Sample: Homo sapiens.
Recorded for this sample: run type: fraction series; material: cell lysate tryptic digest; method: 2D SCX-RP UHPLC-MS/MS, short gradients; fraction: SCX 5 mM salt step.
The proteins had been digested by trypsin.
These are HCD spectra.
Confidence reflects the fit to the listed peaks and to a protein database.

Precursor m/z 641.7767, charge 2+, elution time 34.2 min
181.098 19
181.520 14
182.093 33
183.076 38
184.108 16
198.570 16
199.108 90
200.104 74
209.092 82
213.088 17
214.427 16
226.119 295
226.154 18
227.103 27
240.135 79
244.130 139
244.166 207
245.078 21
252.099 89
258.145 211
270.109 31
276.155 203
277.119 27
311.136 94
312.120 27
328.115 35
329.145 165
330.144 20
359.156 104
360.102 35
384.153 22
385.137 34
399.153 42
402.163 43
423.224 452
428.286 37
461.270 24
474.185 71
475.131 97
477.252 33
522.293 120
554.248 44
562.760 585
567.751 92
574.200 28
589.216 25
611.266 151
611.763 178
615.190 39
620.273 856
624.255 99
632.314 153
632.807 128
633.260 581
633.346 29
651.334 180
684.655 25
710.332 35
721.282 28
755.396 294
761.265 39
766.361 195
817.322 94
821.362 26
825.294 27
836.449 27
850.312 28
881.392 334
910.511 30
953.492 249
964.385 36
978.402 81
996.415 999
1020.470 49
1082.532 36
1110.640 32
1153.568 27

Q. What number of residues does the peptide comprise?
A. Number of residues: 10.

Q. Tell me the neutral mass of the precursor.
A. 1281.539 Da, where the mass equals 2 times (m/z − 1.00728).

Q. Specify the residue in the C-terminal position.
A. Residue: lysine (K).

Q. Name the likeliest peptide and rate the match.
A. [+43.0058]-DKDDDEVFEK [99%]

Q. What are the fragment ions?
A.
int(KD) 244.13
int(DE) 245.08
y2-H2O 258.15
b2-NH3 270.11
y2 276.16
int(FE) 277.12
int(KDD) 359.16
int(DDE) 360.10
b3-H2O 384.15
b3-NH3 385.14
b3 402.16
y3 423.22
int(KDDD) 474.19
int(DDDE) 475.13
y4 522.29
y9-NH3++ 554.25
y9++ 562.76
b5-NH3 615.19
precursor-NH3++ 633.26
y5 651.33
b6 761.27
y6 766.36
y7 881.39
y8-H2O 978.40
y8 996.42
Further peaks fit a co-eluting peptide: QAEPTPDDALPK (2+, m/z 641.31): b2 200.10, y2 244.17, b3 329.15, y4 428.29, y7 755.40, y9 953.49, y10 1082.53, y11 1153.57